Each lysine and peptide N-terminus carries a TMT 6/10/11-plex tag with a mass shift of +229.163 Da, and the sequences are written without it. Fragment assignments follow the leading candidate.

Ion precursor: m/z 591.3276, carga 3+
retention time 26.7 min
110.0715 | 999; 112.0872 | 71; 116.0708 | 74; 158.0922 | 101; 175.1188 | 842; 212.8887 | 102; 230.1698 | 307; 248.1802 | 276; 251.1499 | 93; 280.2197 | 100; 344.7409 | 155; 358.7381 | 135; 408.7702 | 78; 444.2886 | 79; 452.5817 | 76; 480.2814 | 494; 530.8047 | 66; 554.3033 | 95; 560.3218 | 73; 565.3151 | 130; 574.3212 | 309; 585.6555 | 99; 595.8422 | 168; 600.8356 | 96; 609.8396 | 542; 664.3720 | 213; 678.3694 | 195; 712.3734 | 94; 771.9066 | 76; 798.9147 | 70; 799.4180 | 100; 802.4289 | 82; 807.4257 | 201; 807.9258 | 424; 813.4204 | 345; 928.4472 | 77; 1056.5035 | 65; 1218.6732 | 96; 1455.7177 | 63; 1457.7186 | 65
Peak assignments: 110.0715 imm H; 175.1188 y1+; 609.8396 b7++; 480.2814 b4++; 813.4204 y7+; 574.3212 b6++; 230.1698 whole tag; 678.3694 b8++; 358.7381 b2++; 565.3151 b6-H2O++; 158.0922 y1-NH3+; 585.6555 precursor-NH3+++; 600.8356 b7-H2O++; 1218.6732 b7+; 554.3033 y4+; 712.3734 y6+; 251.1499 HL internal; 928.4472 y8+; 112.0872 imm R-NH3; 530.8047 b5++; 1056.5035 y9+
Peptide call: KEQDTSAHLER (confidence 99%)
Elemental formula: C69[13C]8H128N20[15N]2O25 | Calculated monoisotopic mass: 1770.9630 Da | Error: -1.1 ppm | Bonds covered: 8 of 10 | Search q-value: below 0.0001 | Neutral mass: 1770.961 Da | Order not fixed by the main ion series: K1-E2, L9-E10

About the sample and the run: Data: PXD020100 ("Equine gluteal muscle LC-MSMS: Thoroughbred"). The sample derives from Equus caballus. Snap-frozen gluteus medius lysed in RIPA with protease inhibitors, FASP trypsin digestion, TMT11 labelling, fractionation, 125 min PepMap RSLC nanoLC, Q Exactive HF-X, top-20 HCD (120k MS1, 45k MS2). Sample details: strain: Thoroughbred; material: gluteus medius muscle; mixed groups: 5 RER-susceptible and 5 control horses in one TMT11 multiplex. Digestion enzyme: trypsin.